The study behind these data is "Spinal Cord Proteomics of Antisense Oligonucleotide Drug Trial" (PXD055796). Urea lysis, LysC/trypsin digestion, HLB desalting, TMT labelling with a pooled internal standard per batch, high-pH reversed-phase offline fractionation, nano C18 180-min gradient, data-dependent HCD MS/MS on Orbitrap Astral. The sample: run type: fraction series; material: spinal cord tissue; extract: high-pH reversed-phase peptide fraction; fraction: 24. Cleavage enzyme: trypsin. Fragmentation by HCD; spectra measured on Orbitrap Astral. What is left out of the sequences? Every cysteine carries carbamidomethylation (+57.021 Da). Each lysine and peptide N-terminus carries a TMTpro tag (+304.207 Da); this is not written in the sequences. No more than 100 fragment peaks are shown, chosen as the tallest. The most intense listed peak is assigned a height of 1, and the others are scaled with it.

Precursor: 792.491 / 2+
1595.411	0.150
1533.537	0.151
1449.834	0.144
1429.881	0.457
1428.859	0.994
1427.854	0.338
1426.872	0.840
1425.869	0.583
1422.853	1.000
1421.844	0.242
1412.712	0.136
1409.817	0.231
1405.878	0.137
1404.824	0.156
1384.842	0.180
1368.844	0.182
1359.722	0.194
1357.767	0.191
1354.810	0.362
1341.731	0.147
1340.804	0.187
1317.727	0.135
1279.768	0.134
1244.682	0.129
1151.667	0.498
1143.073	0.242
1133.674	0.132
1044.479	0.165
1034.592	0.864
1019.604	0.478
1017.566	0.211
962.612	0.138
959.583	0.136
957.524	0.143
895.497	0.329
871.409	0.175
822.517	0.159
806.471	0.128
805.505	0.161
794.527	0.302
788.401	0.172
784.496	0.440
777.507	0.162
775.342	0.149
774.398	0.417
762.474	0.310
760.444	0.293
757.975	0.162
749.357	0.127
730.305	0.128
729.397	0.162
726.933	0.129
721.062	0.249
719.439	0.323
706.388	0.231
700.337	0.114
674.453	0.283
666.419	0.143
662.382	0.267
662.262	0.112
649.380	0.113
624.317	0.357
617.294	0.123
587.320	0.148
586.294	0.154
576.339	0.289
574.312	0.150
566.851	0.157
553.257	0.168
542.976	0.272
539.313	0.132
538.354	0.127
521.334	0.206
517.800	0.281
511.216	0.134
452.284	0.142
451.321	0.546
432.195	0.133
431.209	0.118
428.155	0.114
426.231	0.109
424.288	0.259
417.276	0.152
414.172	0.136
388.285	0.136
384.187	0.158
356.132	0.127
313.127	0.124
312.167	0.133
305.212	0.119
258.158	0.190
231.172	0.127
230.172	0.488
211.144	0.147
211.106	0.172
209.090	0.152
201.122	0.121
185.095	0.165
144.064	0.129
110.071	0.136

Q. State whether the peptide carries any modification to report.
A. No modifications to list.

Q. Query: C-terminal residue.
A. Lysine, symbol K.

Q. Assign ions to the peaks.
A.
y(1) +K	451.321
y(4) +PDV	762.474
y(6) +TR	1019.604
y(7)++ +I	566.851
b(1) +F	452.284
b(3) +IT	666.419
b(4) +R	822.517
b(6) +PD	1034.592
b(6)++	517.800
b(7) +V	1133.674
b(6)-NH3	1017.566
a(1)	424.288
a(4)	794.527
cleaved tag	305.212

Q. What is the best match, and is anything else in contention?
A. FITRPDVK [95%]

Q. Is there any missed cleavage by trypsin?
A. No, none.